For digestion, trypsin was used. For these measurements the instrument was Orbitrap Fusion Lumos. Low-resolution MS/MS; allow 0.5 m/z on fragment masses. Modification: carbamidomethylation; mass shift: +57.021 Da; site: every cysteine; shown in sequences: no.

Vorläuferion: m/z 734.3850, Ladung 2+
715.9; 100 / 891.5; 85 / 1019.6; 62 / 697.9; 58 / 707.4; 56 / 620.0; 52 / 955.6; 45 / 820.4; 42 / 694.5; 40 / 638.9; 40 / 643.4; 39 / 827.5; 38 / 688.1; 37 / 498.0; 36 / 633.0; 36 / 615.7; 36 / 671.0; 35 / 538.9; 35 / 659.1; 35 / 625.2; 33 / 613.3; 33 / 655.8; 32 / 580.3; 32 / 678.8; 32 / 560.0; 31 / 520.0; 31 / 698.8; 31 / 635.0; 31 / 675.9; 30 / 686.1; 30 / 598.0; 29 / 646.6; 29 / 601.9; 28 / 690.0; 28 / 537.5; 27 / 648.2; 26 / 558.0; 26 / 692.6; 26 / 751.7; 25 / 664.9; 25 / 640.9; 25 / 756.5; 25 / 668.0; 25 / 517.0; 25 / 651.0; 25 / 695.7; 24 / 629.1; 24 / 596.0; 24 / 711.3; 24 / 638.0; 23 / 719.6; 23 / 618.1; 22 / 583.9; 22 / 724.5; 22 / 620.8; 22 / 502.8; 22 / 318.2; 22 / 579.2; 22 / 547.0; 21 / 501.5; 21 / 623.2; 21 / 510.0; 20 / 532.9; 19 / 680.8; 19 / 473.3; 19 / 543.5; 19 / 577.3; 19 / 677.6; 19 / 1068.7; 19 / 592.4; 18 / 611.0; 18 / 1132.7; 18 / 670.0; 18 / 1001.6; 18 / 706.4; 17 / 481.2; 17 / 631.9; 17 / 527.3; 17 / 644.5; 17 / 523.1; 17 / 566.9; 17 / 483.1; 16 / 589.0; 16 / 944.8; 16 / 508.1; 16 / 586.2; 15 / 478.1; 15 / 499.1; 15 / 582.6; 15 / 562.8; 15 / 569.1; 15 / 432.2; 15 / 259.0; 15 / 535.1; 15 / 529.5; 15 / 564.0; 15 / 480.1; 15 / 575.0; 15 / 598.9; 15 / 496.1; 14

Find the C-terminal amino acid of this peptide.
Arginine, written R.

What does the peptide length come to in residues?
Number of residues: 14.

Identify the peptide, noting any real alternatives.
TSFLQALM(+15.99)AGLGSR
Certainty: 99%

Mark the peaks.
318.2  b3-H2O
432.2  y4
566.9  y11++
577.3  b5
707.4  y7
820.4  y8
891.5  y9
1001.6  y10-H2O
1019.6  y10
1132.7  y11

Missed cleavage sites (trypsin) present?
Missed cleavages: none.